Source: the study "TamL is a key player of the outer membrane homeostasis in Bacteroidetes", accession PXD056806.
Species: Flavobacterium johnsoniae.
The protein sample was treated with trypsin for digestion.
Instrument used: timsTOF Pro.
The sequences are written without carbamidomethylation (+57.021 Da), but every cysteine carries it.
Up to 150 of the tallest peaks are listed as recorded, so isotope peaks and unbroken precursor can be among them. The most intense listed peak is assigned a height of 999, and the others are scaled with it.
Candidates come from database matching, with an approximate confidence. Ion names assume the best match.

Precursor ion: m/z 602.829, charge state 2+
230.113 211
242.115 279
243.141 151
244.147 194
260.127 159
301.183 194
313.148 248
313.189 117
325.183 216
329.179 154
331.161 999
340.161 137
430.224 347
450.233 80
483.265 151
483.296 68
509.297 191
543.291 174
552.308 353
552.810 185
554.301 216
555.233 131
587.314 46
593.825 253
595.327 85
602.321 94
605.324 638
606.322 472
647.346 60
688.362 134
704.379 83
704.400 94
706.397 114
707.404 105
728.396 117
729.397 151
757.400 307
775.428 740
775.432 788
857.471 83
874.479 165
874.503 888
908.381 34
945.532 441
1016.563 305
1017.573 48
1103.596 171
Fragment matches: 605.324 (y(5)), 704.400 (y(6) +V), 775.432 (y(7) +A), 874.503 (y(8) +V), 945.532 (y(9) +A), 1016.563 (y(10) +A), 1103.596 (y(11) +S), 552.308 (y(11)²⁺), 260.127 (b(3) +TSA), 331.161 (b(4) +A), 430.224 (b(5) +V), 587.314 (y(5)-H2O), 857.471 (y(8)-NH3), 543.291 (y(11)-H2O²⁺), 242.115 (b(3)-H2O), 313.148 (b(4)-H2O), 483.265 (b(6)-H2O), 593.825 (p-H2O²⁺), 230.113 (int SAA), 313.189 (int AAVA), 329.179 (int SAAV), 552.810 (y(11)²⁺ iso1), 606.322 (y(5) iso1), 1017.573 (y(10) iso1)
Likeliest peptide: TSAAVAVTDNKK
How sure: 0.99
Also possible: none found
Mods: none
Chemical formula: C50H89N15O19
Intensity explained: 67%
Cleavages seen: 7 of 11
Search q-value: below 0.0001